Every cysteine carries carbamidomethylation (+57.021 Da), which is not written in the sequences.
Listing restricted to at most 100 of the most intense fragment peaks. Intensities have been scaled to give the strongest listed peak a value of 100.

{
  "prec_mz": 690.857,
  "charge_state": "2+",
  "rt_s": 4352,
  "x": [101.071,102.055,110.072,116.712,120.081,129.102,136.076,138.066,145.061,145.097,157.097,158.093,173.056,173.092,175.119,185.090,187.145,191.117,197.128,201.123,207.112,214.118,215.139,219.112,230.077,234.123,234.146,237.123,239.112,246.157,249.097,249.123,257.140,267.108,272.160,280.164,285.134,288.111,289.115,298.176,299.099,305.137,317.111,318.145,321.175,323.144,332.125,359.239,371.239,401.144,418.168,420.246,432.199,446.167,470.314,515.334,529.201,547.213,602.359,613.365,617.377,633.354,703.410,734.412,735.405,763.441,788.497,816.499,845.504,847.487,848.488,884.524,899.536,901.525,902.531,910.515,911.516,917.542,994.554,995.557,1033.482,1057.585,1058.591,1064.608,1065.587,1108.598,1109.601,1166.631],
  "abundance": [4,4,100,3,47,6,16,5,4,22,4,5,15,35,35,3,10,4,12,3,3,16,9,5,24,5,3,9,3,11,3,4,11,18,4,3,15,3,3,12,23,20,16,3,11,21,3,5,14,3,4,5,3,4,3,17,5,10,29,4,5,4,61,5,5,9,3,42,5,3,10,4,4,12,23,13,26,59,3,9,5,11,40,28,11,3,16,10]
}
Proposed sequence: DGGSFTLTSGVLAR
Posterior probability: 0.99
Mods: none
Cleavages seen: 12 of 13
Observed mass: 1379.699 Da
Assignments: 175.119: y1 | 246.157: y2 | 359.239: y3 | 515.334: y5 | 602.359: y6 | 703.410: y7 | 816.499: y8 | 917.542: y9 | 1064.608: y10 | 633.354: y13^2 | 173.056: b2 | 230.077: b3 | 317.111: b4 | 158.093: y1-17 | 899.536: y9-18 | 299.099: b4-18 | 446.167: b5-18 | 547.213: b6-18 | 145.061: a2 | 289.115: a4 | 120.081: immonium F

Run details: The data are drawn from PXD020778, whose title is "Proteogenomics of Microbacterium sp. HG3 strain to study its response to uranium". The sample originates from Microbacterium sp. The sample: strain: HG3. The proteins had been digested by trypsin. The experiment used Q Exactive HF as its mass spectrometer.